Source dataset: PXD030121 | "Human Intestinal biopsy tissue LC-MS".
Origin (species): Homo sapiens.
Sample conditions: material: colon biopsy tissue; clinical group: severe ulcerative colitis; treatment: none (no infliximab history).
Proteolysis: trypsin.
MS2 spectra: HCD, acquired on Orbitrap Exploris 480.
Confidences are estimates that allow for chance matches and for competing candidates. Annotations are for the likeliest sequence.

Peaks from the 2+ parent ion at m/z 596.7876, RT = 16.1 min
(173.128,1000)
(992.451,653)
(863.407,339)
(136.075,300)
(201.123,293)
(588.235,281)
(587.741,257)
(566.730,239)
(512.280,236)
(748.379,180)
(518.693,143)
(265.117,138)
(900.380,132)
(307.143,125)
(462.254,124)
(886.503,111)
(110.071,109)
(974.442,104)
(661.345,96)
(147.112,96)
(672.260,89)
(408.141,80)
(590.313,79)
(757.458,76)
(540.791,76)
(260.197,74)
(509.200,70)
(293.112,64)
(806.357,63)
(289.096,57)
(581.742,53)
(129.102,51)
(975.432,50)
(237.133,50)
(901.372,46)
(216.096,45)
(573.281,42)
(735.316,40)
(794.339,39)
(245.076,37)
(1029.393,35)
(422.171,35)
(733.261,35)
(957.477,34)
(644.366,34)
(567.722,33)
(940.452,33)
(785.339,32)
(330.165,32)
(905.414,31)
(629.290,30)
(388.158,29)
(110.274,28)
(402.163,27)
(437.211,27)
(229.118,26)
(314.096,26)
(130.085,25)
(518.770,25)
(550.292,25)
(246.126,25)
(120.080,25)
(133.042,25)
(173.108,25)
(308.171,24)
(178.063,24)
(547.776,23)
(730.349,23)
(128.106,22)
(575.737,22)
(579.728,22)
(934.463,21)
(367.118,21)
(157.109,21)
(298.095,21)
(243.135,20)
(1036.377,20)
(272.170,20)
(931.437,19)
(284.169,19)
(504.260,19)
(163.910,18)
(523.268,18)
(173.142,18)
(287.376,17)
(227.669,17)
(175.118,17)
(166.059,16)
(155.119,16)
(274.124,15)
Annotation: [(129.102, "y1-H2O"), (130.085, "y1-NH3"), (147.112, "y1"), (173.128, "a2"), (201.123, "b2"), (216.096, "int(QS)"), (229.118, "int(DL)"), (243.135, "int(IE)"), (245.076, "int(ED)"), (260.197, "y2"), (330.165, "b3"), (402.163, "int(DSAQ)"), (462.254, "y4"), (573.281, "y5-NH3"), (590.313, "y5"), (661.345, "y6"), (748.379, "y7"), (863.407, "y8"), (974.442, "y9-H2O"), (975.432, "y9-NH3"), (992.451, "y9")]
Interpretation: SIEDSAQSDLK (99%)
Modified residues: none | Chemical formula: C48H81N13O22 | Calculated mass: 1191.5619 Da | Precursor mass error: -1.1 ppm | Matched intensity: 46% | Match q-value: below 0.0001 | Protein: Gamma-interferon-inducible protein 16 (IFI16, Q16666) | Location: 568-578 | Order not fixed by the main ion series: S1-I2, S8-D9